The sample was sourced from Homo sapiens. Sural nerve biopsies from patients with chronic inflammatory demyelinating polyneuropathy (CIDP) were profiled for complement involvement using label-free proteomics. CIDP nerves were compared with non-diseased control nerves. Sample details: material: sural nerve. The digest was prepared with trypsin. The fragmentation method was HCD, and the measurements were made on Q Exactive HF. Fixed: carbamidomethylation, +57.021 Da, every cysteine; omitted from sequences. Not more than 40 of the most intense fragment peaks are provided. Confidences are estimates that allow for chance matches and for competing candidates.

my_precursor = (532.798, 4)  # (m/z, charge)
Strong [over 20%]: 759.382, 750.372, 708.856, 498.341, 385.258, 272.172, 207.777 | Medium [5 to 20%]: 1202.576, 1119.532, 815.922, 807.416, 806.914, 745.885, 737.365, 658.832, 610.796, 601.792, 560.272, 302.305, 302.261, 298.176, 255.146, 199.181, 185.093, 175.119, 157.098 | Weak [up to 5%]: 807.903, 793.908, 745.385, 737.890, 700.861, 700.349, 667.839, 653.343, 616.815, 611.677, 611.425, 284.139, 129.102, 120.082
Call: SPLPWQHRLEGDTLIIPR (strong, 90%)
Molecular formula: C97H154N28O26
Share of listed intensity explained: 68%
Cleavages seen: 8 of 17
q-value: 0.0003
Protein match: Basement membrane-specific heparan sulfate proteoglycan core protein (HSPG2, P98160)
Residues: 3250-3267
Species: Homo sapiens
Fragment annotation:
157.098	a2
175.119	y1
185.093	b2
255.146	y2-NH3
272.172	y2
284.139	int PW
298.176	b3
385.258	y3
498.341	y4
611.425	y5
700.349	b12-NH3^2
708.856	b12^2
750.372	b13-H2O^2
759.382	b13^2
806.914	b14-H2O^2
807.416	b14-NH3^2
815.922	b14^2